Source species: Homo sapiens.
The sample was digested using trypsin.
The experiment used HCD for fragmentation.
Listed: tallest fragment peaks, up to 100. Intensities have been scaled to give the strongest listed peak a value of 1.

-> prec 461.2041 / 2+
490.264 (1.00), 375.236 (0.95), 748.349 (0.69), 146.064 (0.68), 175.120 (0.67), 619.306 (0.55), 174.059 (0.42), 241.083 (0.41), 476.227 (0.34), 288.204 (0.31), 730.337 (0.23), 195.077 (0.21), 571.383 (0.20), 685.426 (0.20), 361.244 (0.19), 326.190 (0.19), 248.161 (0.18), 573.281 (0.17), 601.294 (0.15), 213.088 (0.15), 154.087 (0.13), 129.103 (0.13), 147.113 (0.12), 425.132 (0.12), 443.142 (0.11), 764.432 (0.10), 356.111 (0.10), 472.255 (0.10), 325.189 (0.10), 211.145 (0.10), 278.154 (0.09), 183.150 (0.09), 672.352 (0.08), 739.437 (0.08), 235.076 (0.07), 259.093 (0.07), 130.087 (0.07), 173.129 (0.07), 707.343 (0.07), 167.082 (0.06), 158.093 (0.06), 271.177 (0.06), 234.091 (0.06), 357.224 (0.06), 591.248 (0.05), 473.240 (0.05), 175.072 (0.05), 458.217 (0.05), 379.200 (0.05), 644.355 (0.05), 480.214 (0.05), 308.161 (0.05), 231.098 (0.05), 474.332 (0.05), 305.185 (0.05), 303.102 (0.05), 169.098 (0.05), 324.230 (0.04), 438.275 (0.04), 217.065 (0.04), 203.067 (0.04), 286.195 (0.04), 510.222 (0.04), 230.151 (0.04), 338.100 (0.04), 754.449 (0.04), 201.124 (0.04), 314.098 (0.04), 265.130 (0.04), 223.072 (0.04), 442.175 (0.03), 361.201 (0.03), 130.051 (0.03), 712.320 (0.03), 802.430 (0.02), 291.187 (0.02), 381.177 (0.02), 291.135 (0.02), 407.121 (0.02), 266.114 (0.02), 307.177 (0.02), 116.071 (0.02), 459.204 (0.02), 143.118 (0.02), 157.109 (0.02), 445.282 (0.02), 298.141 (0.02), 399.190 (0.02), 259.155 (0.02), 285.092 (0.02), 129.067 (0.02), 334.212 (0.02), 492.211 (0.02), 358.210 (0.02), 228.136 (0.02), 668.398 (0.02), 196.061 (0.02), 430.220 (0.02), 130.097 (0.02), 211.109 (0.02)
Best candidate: (ac)-MEEDSIR 99%
Modifications: acetylation on the N-terminus; Formula: C36H60N10O16S; Theoretical neutral mass: 920.3909 Da; Precursor error: +2.9 ppm; Intensity explained: 58%; Stretches of unproven order: none
Peak labels:
| m/z | ion |
|---|---|
| 146.064 | a1 |
| 157.109 | y1-H2O |
| 158.093 | y1-NH3 |
| 173.129 | internal SI-CO |
| 174.059 | b1 |
| 175.072 | internal DS-CO |
| 175.120 | y1 |
| 201.124 | internal SI |
| 203.067 | internal DS |
| 231.098 | internal EE-CO |
| 241.083 | internal EE-H2O |
| 259.093 | internal EE |
| 271.177 | y2-NH3 |
| 285.092 | b2-H2O |
| 288.204 | y2 |
| 303.102 | b2 |
| 357.224 | y3-H2O |
| 358.210 | y3-NH3 |
| 375.236 | y3 |
| 472.255 | y4-H2O |
| 473.240 | y4-NH3 |
| 490.264 | y4 |
| 601.294 | y5-H2O |
| 619.306 | y5 |
| 730.337 | y6-H2O |
| 748.349 | y6 |